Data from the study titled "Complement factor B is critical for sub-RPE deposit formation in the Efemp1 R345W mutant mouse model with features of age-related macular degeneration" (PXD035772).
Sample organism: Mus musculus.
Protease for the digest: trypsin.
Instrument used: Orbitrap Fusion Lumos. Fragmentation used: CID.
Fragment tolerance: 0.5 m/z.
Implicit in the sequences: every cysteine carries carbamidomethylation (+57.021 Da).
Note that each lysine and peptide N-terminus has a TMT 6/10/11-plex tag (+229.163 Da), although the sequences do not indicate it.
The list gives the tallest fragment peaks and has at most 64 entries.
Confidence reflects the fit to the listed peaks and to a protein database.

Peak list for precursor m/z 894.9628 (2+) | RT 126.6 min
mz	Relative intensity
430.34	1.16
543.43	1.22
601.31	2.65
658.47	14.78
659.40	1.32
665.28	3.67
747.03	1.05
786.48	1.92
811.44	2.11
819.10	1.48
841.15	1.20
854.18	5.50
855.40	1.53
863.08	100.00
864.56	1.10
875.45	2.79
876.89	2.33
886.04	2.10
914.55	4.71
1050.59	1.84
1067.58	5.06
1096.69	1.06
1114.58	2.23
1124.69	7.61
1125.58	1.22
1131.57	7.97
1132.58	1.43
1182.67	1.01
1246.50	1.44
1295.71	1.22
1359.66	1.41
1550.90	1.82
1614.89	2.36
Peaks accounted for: b2 at 430.34; b3 at 543.43; b4 at 658.47; b4 iso1 at 659.40; y5 at 665.28; b5 at 786.48; y7 at 875.45; p-H2O^2+ at 886.04; b6 at 914.55; y9-NH3 at 1114.58; b8 at 1124.69; b8 iso1 at 1125.58; y9 at 1131.57; y9 iso1 at 1132.58; b12 at 1614.89
Peptide call: TVLDQQPIPMM[+15.9949]DR 50% or TVLDQQPIPM[+15.9949]MDR 50%
Species: Mus musculus